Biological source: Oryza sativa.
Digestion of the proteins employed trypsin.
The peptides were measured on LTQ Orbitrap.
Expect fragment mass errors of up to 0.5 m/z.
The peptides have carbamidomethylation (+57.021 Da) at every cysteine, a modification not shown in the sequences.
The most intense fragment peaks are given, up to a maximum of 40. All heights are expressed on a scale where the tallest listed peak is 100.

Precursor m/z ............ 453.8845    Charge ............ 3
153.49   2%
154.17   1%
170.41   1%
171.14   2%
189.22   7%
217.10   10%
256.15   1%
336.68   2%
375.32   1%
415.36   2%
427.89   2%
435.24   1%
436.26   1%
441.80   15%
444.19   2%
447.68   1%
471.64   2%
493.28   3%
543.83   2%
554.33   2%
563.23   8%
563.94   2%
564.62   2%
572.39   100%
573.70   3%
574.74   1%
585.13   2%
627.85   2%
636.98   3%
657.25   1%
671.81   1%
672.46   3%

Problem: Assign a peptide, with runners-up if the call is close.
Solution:
1. SEGTAELSSDHVK (almost certain, 99%)

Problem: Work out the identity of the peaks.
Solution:
y_11(2+) 572.39
b_2 217.10
y_11-18(2+) 563.23
a_2 189.22
y_6 672.46
y_9(2+) 493.28
y_12(2+) 636.98
y_10(2+) 543.83
y_6(2+) 336.68

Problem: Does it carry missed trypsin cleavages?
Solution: None.